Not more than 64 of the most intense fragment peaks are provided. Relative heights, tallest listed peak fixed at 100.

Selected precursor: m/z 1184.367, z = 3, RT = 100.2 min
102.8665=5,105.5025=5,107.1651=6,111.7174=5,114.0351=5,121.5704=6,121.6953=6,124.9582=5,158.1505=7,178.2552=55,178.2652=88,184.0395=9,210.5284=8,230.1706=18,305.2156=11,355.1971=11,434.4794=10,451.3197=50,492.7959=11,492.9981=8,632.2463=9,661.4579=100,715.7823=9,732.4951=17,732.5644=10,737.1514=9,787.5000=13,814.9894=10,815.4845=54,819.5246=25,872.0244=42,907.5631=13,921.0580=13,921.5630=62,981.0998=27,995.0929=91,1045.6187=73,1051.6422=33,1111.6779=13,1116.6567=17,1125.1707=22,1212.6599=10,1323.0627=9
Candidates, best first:
1. [TMTpro]-ESK[TMTpro]K[TMTpro]EDLVFIFWAPESAPLK[TMTpro] - very high, 99%
Calculated monoisotopic mass: 3550.0593 Da; Matched intensity: 59%; Bond coverage: 12 of 19; Protein: Cofilin-2 (Cfl2, P45591); Location: 93-112; Precursor neutral mass: 3550.079 Da; Order not shown by the fragments: E1-D6, P14-E15, P18-L19
Peak assignments:
102.8665=5 (?),105.5025=5 (?),107.1651=6 (?),111.7174=5 (?),114.0351=5 (?),121.5704=6 (?),121.6953=6 (?),124.9582=5 (?),158.1505=7 (?),178.2552=55 (?),178.2652=88 (?),184.0395=9 (?),210.5284=8 (?),230.1706=18 (?),305.2156=11 (tag ion),355.1971=11 (?),434.4794=10 (?),451.3197=50 (y1),492.7959=11 (?),492.9981=8 (?),632.2463=9 (?),661.4579=100 (y3),715.7823=9 (?),732.4951=17 (y4),732.5644=10 (?),737.1514=9 (?),787.5000=13 (?),814.9894=10 (?),815.4845=54 (b6²⁺),819.5246=25 (y5),872.0244=42 (b7²⁺),907.5631=13 (?),921.0580=13 (?),921.5630=62 (b8²⁺),981.0998=27 (?),995.0929=91 (b9²⁺),1045.6187=73 (y7),1051.6422=33 (b10²⁺),1111.6779=13 (?),1116.6567=17 (y8),1125.1707=22 (b11²⁺),1212.6599=10 (?),1323.0627=9 (?)

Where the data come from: The sample was obtained from Mus musculus. Sample details: material: heart. Protease used: trypsin. Recorded with HCD fragmentation (instrument: Orbitrap Fusion Lumos).